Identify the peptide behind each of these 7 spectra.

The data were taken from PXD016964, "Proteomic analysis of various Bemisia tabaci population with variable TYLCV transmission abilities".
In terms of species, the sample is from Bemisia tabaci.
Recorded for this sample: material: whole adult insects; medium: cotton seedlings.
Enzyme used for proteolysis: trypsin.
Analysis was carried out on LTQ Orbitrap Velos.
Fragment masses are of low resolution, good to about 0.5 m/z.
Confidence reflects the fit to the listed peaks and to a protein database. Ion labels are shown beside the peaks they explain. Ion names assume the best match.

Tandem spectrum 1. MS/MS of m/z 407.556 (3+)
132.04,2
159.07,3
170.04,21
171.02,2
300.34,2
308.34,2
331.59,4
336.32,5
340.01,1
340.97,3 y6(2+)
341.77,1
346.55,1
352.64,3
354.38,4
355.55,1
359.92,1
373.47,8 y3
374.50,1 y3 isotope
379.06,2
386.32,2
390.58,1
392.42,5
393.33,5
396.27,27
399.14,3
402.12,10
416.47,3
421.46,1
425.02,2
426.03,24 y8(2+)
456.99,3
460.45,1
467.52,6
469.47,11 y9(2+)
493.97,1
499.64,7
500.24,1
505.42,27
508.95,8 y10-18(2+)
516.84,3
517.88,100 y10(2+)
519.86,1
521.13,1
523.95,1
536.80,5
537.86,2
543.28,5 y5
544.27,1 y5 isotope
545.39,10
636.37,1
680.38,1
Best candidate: WPSGIHGLPTR
Probability: 99%
Modified residues: none

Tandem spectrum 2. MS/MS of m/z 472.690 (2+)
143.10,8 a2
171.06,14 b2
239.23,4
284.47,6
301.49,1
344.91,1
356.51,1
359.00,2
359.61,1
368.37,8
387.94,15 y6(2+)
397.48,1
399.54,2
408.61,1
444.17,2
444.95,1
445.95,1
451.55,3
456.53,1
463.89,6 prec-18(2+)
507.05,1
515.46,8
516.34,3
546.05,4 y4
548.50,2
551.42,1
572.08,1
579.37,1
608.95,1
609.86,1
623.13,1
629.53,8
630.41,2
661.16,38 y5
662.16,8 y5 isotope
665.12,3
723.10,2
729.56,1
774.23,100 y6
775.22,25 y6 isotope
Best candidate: GLLDC[+45.9877]TC[+45.9877]K
Probability: 99%
Modified residues: methylthio (MMTS) blocking on C5 and methylthio (MMTS) blocking on C7

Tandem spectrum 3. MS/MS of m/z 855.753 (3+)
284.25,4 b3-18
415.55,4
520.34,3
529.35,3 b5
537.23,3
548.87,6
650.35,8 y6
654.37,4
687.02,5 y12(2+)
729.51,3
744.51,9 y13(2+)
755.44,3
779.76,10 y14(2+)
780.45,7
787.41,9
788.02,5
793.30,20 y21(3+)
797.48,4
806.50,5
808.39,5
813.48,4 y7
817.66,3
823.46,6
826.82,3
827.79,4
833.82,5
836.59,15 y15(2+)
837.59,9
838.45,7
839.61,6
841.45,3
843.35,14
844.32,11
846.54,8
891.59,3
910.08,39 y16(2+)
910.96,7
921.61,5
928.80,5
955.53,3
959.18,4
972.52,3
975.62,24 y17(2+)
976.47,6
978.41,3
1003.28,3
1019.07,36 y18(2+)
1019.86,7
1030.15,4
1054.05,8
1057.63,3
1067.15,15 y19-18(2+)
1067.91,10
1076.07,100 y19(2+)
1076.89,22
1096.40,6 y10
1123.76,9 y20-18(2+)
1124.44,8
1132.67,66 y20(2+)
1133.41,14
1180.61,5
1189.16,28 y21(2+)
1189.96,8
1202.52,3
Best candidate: STLLNSMFLADIYGPEYPGPSHR
Probability: 99%
Modified residues: none

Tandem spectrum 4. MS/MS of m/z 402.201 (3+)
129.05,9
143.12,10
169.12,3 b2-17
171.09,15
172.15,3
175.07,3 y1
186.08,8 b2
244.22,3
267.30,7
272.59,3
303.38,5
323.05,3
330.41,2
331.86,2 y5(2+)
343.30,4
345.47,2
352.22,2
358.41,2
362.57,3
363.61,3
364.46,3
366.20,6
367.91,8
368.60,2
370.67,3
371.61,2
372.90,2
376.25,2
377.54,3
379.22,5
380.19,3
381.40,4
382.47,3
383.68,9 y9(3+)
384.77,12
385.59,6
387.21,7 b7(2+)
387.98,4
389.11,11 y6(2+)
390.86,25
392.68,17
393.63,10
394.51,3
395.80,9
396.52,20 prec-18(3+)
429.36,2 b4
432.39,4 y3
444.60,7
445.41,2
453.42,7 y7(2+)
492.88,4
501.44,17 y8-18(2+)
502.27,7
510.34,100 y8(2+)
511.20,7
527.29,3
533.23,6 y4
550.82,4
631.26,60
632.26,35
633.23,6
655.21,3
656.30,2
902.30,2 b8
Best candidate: GKNENETEKR
Probability: 99%
Modified residues: none

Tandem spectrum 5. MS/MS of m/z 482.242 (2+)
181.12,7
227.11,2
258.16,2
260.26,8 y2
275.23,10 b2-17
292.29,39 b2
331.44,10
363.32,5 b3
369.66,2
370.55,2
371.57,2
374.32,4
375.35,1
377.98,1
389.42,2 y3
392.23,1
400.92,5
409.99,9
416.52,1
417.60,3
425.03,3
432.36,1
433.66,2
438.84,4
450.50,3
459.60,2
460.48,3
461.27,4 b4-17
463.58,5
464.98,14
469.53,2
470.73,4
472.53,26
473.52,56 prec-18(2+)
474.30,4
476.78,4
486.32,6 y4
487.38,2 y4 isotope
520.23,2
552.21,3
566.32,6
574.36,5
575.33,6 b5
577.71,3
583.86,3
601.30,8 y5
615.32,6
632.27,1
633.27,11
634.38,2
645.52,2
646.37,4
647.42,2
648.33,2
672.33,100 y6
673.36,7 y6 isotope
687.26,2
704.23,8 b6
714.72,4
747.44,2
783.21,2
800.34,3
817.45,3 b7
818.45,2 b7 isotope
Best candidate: YQADPEIK
Probability: 99%
Modified residues: none

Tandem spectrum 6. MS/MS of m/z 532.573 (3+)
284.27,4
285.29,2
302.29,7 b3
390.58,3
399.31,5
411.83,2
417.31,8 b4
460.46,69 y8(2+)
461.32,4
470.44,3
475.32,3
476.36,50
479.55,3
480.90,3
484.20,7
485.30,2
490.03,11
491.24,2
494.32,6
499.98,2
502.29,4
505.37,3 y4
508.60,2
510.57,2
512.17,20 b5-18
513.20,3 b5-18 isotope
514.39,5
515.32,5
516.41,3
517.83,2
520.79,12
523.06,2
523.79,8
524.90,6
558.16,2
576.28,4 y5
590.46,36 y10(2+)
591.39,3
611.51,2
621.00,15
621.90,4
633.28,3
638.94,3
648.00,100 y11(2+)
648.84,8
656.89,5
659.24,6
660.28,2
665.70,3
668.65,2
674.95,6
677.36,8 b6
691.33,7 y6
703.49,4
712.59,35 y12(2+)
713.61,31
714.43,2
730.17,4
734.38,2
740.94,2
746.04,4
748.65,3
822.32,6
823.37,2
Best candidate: DGEDLFPMDADSKR
Probability: 99%
Modified residues: none

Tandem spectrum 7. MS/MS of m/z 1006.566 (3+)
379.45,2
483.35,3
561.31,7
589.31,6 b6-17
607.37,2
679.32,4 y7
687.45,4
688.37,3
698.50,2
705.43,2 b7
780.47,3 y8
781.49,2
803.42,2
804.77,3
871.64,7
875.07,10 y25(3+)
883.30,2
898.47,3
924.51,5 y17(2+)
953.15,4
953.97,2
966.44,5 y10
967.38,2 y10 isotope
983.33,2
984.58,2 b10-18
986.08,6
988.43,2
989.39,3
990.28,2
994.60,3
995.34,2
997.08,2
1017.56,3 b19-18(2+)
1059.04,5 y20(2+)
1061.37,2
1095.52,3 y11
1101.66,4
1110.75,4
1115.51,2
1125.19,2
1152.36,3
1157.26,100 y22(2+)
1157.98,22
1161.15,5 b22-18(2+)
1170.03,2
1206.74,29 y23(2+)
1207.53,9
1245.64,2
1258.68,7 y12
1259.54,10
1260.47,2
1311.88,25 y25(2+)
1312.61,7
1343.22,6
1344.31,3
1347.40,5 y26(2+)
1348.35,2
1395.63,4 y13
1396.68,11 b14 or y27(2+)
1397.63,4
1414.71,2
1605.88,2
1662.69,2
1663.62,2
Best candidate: QPVAPIVPVTPAPEIIHYESVTPAPAPVK
Probability: 90%
Modified residues: none